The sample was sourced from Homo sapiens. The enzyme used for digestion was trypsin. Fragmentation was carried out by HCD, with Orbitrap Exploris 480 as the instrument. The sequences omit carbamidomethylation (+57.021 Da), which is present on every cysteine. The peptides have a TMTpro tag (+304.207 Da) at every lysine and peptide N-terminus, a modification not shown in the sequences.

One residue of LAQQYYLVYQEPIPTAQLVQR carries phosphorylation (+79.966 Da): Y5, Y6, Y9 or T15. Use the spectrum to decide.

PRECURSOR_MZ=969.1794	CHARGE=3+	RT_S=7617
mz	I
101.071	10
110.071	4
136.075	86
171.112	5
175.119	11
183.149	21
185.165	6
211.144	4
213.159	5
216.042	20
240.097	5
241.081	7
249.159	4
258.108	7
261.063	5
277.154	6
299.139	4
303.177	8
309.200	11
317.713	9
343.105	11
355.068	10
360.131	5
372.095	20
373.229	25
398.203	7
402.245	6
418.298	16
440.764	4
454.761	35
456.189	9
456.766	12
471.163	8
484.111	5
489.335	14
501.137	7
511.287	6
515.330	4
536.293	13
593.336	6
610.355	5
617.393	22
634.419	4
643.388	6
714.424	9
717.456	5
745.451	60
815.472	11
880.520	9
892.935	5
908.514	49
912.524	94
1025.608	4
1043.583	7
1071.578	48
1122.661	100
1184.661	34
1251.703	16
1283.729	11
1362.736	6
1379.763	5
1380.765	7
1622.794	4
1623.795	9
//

A fit to b6 at 1071.578, b7 at 1184.661 and b8 at 1283.729 is obtained with Y9 and not with Y6. Compatible with b5 at 908.514, b6 at 1071.578 and b7 at 1184.661: Y9. Not compatible: Y5. The fragment evidence, y8 at 912.524, y10 at 1122.661 and y11 at 1251.703, agrees with Y9 but not with T15. The peptide is LAQQYYLVY[Phospho]QEPIPTAQLVQR; the site is Y9.

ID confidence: secure, 99%
Fragment assignments: 175.12 -> y1; 303.18 -> y2; 402.25 -> y3; 515.33 -> y4; 643.39 -> y5; 714.42 -> y6; 815.47 -> y7; 912.52 -> y8; 456.77 -> y8²⁺; 1025.61 -> y9; 1122.66 -> y10; 1251.70 -> y11; 1379.76 -> y12; 1622.79 -> y13; 418.30 -> b1; 489.34 -> b2; 617.39 -> b3; 745.45 -> b4; 908.51 -> b5; 1071.58 -> b6; 1184.66 -> b7; 1283.73 -> b8; 1362.74 -> y12-NH3; 717.46 -> a4; 880.52 -> a5; 1043.58 -> a6; 183.15 -> int. PI-CO; 185.17 -> int. LV-CO; 211.14 -> int. PI; 213.16 -> int. LV; 240.10 -> int. QE-H2O; 249.16 -> int. YL-CO; 258.11 -> int. QE; 277.15 -> int. YL; 343.11 -> int. VY[Phospho]; 372.10 -> int. Y[Phospho]Q; 398.20 -> int. PTAQ; 456.19 -> int. LVY[Phospho]; 471.16 -> int. VY[Phospho]Q; 501.14 -> int. Y[Phospho]QE; 511.29 -> int. PTAQL; 610.36 -> int. PTAQLV; 101.07 -> immonium Q; 136.08 -> immonium Y; 216.04 -> immonium Y(ph); 1380.77 -> y12+i